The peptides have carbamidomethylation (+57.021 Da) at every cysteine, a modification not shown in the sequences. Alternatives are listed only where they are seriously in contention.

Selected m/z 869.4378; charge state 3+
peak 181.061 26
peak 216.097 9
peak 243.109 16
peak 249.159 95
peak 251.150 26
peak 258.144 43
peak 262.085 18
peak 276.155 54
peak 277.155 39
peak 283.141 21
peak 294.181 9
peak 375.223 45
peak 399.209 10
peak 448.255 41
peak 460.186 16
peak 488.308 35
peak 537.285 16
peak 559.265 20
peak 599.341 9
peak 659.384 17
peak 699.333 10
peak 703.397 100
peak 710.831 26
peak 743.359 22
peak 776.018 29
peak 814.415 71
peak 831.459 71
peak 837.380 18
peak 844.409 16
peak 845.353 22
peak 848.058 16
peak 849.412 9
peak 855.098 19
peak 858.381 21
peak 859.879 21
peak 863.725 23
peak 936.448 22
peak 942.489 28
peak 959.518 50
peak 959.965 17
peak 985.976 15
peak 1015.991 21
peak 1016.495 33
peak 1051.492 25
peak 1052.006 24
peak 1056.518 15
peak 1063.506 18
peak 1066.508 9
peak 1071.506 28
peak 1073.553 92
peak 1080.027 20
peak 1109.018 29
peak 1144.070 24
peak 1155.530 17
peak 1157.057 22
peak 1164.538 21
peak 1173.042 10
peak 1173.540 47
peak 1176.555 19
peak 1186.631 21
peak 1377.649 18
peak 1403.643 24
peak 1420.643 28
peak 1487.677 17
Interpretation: (carb)-LYKQLDDKDEEINQQSQLVEK (98%)
Formula: C111H180N30O42 | Monoisotopic mass: 2605.2871 Da | Precursor error: +1.7 ppm | Intensity explained: 55% | Bonds covered: 11 of 20 | Source protein: Kinesin-1 heavy chain (KIF5B, P33176) | Position in protein: 428-448 | Taxon: Homo sapiens | Neutral mass: 2605.292 Da
What each peak is: 216.097: int(QS); 243.109: int(NQ); 258.144: y2-H2O+; 276.155: y2+; 375.223: y3+; 448.255: b3+; 488.308: y4+; 537.285: y9++; 599.341: y5-NH3+; 703.397: y6+; 710.831: b11++; 814.415: y7-NH3+; 831.459: y7+; 942.489: y8-NH3+; 959.518: y8+; 1015.991: y17++; 1016.495: y17++ iso1; 1051.492: b17-NH3++; 1056.518: y9-NH3+; 1071.506: y18-NH3++; 1073.553: y9+; 1080.027: y18++; 1144.070: y19++; 1157.057: b19-H2O++; 1186.631: y10+; 1403.643: b11-NH3+; 1420.643: b11+

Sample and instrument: Sample source (organism): Homo sapiens. Conditions of this sample: strain: LoVo. Proteolytic enzyme: trypsin. The technique used to fragment the peptides was HCD.